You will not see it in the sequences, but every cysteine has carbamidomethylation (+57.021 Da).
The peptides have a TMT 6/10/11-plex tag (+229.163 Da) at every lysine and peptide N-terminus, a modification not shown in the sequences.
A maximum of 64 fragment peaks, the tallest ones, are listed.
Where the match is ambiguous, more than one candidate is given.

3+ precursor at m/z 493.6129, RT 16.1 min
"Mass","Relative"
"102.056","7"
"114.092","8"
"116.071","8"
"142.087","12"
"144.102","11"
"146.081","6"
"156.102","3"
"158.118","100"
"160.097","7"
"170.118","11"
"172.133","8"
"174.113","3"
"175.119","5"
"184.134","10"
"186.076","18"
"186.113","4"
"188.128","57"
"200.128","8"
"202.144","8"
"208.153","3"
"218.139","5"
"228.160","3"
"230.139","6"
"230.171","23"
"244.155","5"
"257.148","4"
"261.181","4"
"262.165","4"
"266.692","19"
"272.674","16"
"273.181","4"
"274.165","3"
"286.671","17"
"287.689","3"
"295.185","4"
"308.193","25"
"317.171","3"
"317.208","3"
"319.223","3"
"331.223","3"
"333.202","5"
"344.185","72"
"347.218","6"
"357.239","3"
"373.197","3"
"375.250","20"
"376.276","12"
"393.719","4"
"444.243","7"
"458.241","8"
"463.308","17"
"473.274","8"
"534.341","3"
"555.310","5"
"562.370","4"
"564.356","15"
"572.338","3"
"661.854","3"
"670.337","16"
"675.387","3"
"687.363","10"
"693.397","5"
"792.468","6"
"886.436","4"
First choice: RGEDVETSK, confident, 99%
Calculated mass: 1477.8142 Da; Intensity explained: 33%; From protein: Endothelial differentiation-related factor 1 (Edf1, Q9JMG1); Protein's organism: Mus musculus
Labelled peaks:
102.056 imm(E)
230.171 cleaved tag
274.165 y3-NH3(2+)
286.671 b3(2+)
344.185 b4(2+)
376.276 y1
393.719 b5(2+)
458.241 b6(2+)
463.308 y2
555.310 b3-NH3
564.356 y3
572.338 b3
670.337 b4-NH3
675.387 y4-H2O
687.363 b4
693.397 y4
792.468 y5

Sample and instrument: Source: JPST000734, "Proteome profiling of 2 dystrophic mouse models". Origin (species): Mus musculus. Recorded for this sample: strain: C57BL/6 background; material: tibialis anterior muscle; health: mixed: healthy and Duchenne muscular dystrophy models; time: 80 weeks of age; multiplexed genotypes: wild type, mdx, mdx52 (3 mice each); fraction: IEF fraction 62. Peptides were produced with trypsin as the protease. Spectra from Q Exactive, fragmentation method HCD.